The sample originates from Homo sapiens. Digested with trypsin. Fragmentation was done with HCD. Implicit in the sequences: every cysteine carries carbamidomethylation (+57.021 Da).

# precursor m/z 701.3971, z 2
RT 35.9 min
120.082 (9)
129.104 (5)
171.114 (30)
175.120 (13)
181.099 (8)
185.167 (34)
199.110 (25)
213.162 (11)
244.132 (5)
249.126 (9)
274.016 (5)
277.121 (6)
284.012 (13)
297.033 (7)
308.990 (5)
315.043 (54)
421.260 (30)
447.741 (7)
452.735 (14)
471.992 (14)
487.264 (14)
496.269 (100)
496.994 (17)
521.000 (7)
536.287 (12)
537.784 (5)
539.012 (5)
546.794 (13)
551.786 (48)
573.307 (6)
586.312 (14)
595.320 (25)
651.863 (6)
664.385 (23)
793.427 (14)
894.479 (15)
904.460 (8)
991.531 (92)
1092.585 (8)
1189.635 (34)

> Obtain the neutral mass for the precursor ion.
Result 1400.780 Da; calc: (m/z − 1.00728) × 2.

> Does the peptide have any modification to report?
Nope.

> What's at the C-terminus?
That is arginine (R).

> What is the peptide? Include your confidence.
* VLPTPTEKDVFR - 0.99

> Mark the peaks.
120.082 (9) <imm. F>
129.104 (5) <?>
171.114 (30) <internal-PT-CO>
175.120 (13) <y1>
181.099 (8) <internal-PT-H2O>
185.167 (34) <a2>
199.110 (25) <internal-PT>
213.162 (11) <b2>
244.132 (5) <internal-KD>
249.126 (9) <?>
274.016 (5) <?>
277.121 (6) <?>
284.012 (13) <?>
297.033 (7) <?>
308.990 (5) <?>
315.043 (54) <?>
421.260 (30) <y3>
447.741 (7) <y7^2>
452.735 (14) <?>
471.992 (14) <?>
487.264 (14) <y8-H2O^2>
496.269 (100) <y8^2>
496.994 (17) <?>
521.000 (7) <?>
536.287 (12) <y4>
537.784 (5) <y9-H2O^2>
539.012 (5) <?>
546.794 (13) <y9^2>
551.786 (48) <?>
573.307 (6) <?>
586.312 (14) <y10-H2O^2>
595.320 (25) <y10^2>
651.863 (6) <y11^2>
664.385 (23) <y5>
793.427 (14) <y6>
894.479 (15) <y7>
904.460 (8) <?>
991.531 (92) <y8>
1092.585 (8) <y9>
1189.635 (34) <y10>

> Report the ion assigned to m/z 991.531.
For m/z 991.531, the assignment is y8: the last 8 residues (PTEKDVFR), charge 1+.

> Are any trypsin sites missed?
1 left uncut: after K8.

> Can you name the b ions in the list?
b2.